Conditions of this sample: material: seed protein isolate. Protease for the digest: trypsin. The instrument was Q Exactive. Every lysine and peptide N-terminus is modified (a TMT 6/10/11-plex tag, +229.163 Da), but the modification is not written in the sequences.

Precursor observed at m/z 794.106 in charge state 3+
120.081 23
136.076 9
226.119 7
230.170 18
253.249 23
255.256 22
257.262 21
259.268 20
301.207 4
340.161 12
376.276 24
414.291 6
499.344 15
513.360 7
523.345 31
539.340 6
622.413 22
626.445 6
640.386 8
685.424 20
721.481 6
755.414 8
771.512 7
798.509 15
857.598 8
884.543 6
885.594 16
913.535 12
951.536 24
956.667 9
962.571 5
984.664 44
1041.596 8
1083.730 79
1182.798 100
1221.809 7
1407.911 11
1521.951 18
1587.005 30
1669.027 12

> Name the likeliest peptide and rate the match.
GVIWLDQVSAMPVDTYK
Confidence in the match: very high

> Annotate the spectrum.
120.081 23 unknown
136.076 9 imm(Y)
226.119 7 unknown
230.170 18 intact tag
253.249 23 unknown
255.256 22 unknown
257.262 21 unknown
259.268 20 unknown
301.207 4 unknown
340.161 12 unknown
376.276 24 y1
414.291 6 unknown
499.344 15 b3
513.360 7 unknown
523.345 31 unknown
539.340 6 y2
622.413 22 unknown
626.445 6 unknown
640.386 8 y3
685.424 20 b4
721.481 6 unknown
755.414 8 y4
771.512 7 unknown
798.509 15 b5
857.598 8 unknown
884.543 6 unknown
885.594 16 unknown
913.535 12 b6
951.536 24 y6
956.667 9 unknown
962.571 5 unknown
984.664 44 unknown
1041.596 8 b7
1083.730 79 unknown
1182.798 100 unknown
1221.809 7 unknown
1407.911 11 unknown
1521.951 18 unknown
1587.005 30 unknown
1669.027 12 unknown

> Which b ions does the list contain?
b3, b4, b5, b6 and b7.

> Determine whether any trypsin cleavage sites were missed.
The peptide contains none.

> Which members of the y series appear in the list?
y1, y2, y3, y4 and y6.